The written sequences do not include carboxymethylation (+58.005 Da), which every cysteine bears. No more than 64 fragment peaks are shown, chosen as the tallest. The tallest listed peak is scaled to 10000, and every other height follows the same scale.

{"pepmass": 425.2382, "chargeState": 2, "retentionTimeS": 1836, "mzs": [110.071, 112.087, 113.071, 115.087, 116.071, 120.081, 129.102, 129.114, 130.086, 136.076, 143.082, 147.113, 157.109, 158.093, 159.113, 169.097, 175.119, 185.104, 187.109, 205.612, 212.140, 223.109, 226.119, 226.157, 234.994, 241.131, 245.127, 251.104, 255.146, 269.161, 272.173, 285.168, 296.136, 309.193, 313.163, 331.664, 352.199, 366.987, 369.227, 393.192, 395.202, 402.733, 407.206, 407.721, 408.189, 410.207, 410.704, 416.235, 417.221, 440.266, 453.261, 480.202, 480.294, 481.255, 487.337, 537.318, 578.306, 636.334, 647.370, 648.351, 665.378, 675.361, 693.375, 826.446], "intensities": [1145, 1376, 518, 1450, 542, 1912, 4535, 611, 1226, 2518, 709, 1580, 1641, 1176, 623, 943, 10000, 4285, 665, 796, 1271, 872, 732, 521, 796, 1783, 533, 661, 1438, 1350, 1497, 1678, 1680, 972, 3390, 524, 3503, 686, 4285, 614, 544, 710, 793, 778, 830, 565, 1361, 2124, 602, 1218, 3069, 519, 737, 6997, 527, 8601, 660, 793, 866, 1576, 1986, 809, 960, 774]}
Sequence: (fo)-RQPAPPR
Match probability: 0.90
Modifications: formylation on the N-terminus; Elemental formula: C36H60N14O10; Bonds covered: 6 of 6; Protein match: Large ribosomal subunit protein eL21 (RPL21, P46778); Position in protein: 130-136; Organism: Homo sapiens; Precursor neutral mass: 848.462 Da; Order not fixed by the main ion series: none
Peaks accounted for: 112.087 -> imm. R-NH3, 129.114 -> imm. R, 157.109 -> a1, 158.093 -> y1-NH3, 169.097 -> PA internal, 175.119 -> y1, 185.104 -> b1, 226.119 -> QP internal, 241.131 -> b4^2+, 255.146 -> y2-NH3, 269.161 -> y5^2+, 272.173 -> y2, 285.168 -> a2, 296.136 -> b2-NH3, 313.163 -> b2, 352.199 -> y3-NH3, 369.227 -> y3, 393.192 -> b3-NH3, 416.235 -> parent-H2O^2+, 440.266 -> y4, 453.261 -> a4, 481.255 -> b4, 537.318 -> y5, 578.306 -> b5, 647.370 -> a6, 648.351 -> y6-NH3, 665.378 -> y6, 675.361 -> b6

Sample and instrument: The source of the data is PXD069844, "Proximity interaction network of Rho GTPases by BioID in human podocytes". Sampled organism(s): Homo sapiens. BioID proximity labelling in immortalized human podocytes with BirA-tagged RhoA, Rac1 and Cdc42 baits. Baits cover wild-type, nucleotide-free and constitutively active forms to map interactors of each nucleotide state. Doxycycline-induced BirA-Rho GTPase, 50 uM biotin 16 h, RIPA lysis, streptavidin pulldown, gel stacking band, trypsin digestion, nanoLC 3 h gradient, Orbitrap Fusion HCD, Mascot search. The sample: material: immortalized podocytes, streptavidin pulldown; treatment: BioID bait Cdc42; genotype: wild type. The digesting enzyme was trypsin. Spectra were acquired on Orbitrap Fusion.